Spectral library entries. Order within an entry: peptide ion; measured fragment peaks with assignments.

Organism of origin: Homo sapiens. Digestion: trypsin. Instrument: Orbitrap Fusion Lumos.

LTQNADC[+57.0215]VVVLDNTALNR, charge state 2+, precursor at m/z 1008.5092
205.695	6	?
234.123	6	?
239.113	10	?
251.150	34	?
298.176	7	?
341.195	22	?
352.199	28	?
385.041	6	?
415.188	7	?
435.236	19	?
440.263	10	?
453.247	22	?
528.274	8	b5
538.333	18	?
544.296	13	?
548.320	35	?
566.329	45	?
569.299	9	?
639.378	7	?
661.399	15	?
663.351	12	?
667.377	9	?
679.414	38	?
681.358	21	?
688.375	16	y6
758.427	8	?
764.391	8	?
776.432	20	?
780.472	11	?
782.411	7	?
794.443	71	?
803.401	11	y7
805.433	18	?
859.468	8	?
862.463	10	?
877.477	48	?
879.525	9	?
889.512	19	?
895.492	52	?
907.526	50	?
916.490	25	y8
946.542	13	?
962.570	11	?
964.552	11	?
972.550	32	?
980.580	17	?
990.564	100	?
1012.416	8	?
1015.558	25	y9
1114.625	34	y10
1213.686	10	y11
1373.714	9	y12
1488.738	20	y13
1559.794	9	y14
P(correct): 99%

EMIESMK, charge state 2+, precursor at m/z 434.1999
98.984	5	?
102.055	13	a1
104.053	14	imm. M
110.071	7	?
120.081	6	?
129.102	34	y1-18
130.086	23	y1-17
136.075	15	?
147.113	61	y1
158.092	4	?
167.081	91	?
175.119	5	?
185.092	29	?
191.085	8	?
195.076	7	?
196.144	9	?
197.128	7	?
201.124	4	?
214.155	16	?
215.084	20	?
215.139	9	internal IE-28
217.081	4	internal ES
217.137	7	?
218.149	4	?
231.112	9	?
233.095	29	a2
243.080	12	b2-18
243.134	14	internal IE
244.166	16	?
248.160	10	?
249.159	14	?
260.140	9	y2-18
261.090	6	b2
265.159	4	?
272.172	5	?
278.153	30	y2
288.133	5	?
304.160	8	y5^2
312.155	6	internal IES-18
313.684	16	?
321.156	9	?
328.169	8	?
330.166	17	internal IES
347.175	5	y3-18
356.165	8	b3-18
365.185	89	y3
374.133	4	?
425.707	5	?
432.251	4	?
443.190	5	?
458.207	8	?
476.217	56	y4-18
494.228	100	y4
529.310	15	?
571.290	4	?
589.295	5	y5-18
593.293	4	?
607.311	86	y5
626.362	34	?
638.288	7	?
643.415	5	?
683.375	5	?
738.351	10	y6
753.315	9	?
P(correct): 99%